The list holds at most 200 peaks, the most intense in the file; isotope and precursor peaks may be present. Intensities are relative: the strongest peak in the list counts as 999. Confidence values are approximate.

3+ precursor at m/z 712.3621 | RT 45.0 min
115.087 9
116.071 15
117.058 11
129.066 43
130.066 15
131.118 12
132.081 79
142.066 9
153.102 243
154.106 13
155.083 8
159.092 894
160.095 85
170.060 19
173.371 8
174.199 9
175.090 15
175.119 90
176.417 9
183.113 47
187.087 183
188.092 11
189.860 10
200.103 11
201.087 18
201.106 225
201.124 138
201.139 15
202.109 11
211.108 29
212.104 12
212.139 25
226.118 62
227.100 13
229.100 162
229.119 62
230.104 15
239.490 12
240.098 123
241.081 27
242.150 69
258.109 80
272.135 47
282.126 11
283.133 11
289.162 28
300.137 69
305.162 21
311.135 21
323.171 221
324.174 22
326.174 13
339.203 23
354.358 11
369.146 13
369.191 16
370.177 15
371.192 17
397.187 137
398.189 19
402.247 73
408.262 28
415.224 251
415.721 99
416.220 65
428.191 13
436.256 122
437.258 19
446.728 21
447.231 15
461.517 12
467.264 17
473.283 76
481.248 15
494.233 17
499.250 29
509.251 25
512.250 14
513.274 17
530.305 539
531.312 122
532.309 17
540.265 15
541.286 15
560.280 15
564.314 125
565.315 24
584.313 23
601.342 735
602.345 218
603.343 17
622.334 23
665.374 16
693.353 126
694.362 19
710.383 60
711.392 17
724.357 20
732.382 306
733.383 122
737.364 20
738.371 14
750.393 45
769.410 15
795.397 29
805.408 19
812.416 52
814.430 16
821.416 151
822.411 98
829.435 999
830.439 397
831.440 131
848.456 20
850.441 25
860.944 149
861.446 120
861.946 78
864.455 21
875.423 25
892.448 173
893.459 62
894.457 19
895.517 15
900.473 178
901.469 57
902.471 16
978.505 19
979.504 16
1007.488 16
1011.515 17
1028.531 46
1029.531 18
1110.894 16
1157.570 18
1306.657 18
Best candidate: EVWPPQLQEQAPMAGALNR
Chance of being right: 0.99
Alternatives: nothing close
Precursor error: +0.7 ppm; Cleavages seen: 16 of 18; Neutral mass: 2134.064 Da; Stretches of unproven order: E1-V2, P5-Q6
Peaks accounted for:
- int AG, 129.066
- imm(W), 159.092
- imm(W) 13C, 160.095
- y1, 175.119
- int QA, 200.103
- int PM-CO, 201.106
- a2, 201.124
- int PM-CO 13C, 202.109
- b2-H2O, 211.108
- int PQ, 226.118
- int PM, 229.100
- b2, 229.119
- int PM 13C, 230.104
- int QE-H2O, 240.098
- int QL, 242.150
- int QE, 258.109
- y2-NH3, 272.135
- y2, 289.162
- int APM, 300.137
- int PPQ, 323.171
- int PPQ 13C, 324.174
- int PQL, 339.203
- int LQE, 371.192
- b3-H2O, 397.187
- b3-H2O 13C, 398.189
- y3, 402.247
- y8++, 415.224
- int PPQL, 436.256
- int PPQL 13C, 437.258
- int PQLQ, 467.264
- y4, 473.283
- int QLQE, 499.250
- int WPPQ, 509.251
- b4, 512.250
- y5-NH3, 513.274
- y5, 530.305
- y5 13C, 531.312
- int PPQLQ, 564.314
- int PPQLQ 13C, 565.315
- y6-NH3, 584.313
- y6, 601.342
- y6 13C, 602.345
- y6 13C2, 603.343
- int PPQLQE, 693.353
- int PPQLQE 13C, 694.362
- y7, 732.382
- y7 13C, 733.383
- b6, 737.364
- b6 13C, 738.371
- y15++, 812.416
- y8, 829.435
- y8 13C, 830.439
- y8 13C2, 831.440
- b7, 850.441
- y16++, 860.944
- y16++ 13C, 861.446
- y16++ 13C2, 861.946
- y9, 900.473
- y9 13C, 901.469
- y9 13C2, 902.471
- b8, 978.505
- b8 13C, 979.504
- y10-NH3, 1011.515
- y10, 1028.531
- y10 13C, 1029.531
- y11, 1157.570

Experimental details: Sample origin: Homo sapiens. Fragment ions were generated by HCD.